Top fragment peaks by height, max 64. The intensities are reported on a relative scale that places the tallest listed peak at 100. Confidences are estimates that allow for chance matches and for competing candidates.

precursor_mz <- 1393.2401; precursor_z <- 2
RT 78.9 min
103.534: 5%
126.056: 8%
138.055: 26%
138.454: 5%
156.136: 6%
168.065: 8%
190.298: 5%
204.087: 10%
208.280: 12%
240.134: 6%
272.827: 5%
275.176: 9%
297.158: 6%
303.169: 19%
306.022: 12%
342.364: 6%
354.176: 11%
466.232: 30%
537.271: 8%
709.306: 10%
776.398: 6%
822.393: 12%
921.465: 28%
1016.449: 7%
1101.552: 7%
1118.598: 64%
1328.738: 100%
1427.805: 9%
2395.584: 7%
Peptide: [Acetyl]-LFYAPAAGGPEELVPIPGNTNYAILR [tentative, 40%]; or other [tentative, 60%]
Ions assigned:
240.134 → int. APA
275.176 → a2
297.158 → int. PAAG
303.169 → b2
354.176 → int. PAAGG
466.232 → b3
537.271 → b4
776.398 → b7
1101.552 → y10-NH3
1118.598 → y10
1328.738 → y12
1427.805 → y13

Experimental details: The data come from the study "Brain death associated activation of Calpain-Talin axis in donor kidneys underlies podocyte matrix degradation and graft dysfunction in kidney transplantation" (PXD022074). The sample analysed here came from Homo sapiens. The sample: run type: fraction series; material: kidney cortex biopsy, pooled; fraction: gel slice 03. Enzyme: trypsin. Instrument = Q Exactive HF.